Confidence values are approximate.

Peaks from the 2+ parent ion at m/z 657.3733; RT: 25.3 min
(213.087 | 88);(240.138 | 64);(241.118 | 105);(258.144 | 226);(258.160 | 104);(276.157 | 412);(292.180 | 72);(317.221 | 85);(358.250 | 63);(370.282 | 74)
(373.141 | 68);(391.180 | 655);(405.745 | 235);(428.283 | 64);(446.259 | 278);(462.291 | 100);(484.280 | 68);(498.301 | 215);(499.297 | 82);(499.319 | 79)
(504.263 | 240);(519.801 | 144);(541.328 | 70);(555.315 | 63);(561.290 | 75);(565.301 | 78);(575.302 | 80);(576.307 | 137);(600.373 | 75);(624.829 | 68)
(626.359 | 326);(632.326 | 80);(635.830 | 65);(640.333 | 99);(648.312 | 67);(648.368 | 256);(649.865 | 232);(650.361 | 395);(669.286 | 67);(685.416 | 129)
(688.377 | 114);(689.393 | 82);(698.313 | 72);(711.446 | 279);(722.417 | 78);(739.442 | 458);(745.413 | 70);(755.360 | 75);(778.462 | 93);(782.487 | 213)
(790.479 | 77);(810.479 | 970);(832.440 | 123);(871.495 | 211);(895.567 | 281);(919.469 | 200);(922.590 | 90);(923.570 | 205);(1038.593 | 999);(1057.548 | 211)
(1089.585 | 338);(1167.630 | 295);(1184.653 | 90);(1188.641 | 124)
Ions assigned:
y2 276.157
y3 391.180
y4 504.263
y5 575.302
y6 688.377
b4 498.301
b5 626.359
b6 739.442
b7 810.479
b7^2+ 405.745
b8 923.570
b8^2+ 462.291
b9 1038.593
b9^2+ 519.801
b10 1167.630
y2-H2O 258.144
b6-NH3 722.417
a6 711.446
a7 782.487
a8 895.567
precursor-H2O^2+ 648.368
Suggested sequence: VRIEQLAIDEK
Estimated confidence: confident, 99%
Mods: none | Monoisotopic mass: 1312.7351 Da | Mass error: -2.3 ppm | Explained intensity: 58% | Observed mass: 1312.732 Da

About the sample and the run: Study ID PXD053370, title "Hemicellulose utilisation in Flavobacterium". Species of origin: Flavobacterium sp. F52. Sample conditions: strain: DSM2064 (UW101); material: whole cells; medium: minimal A medium with xyloglucan. Protease: trypsin. Mass spectrometer used: Orbitrap Fusion.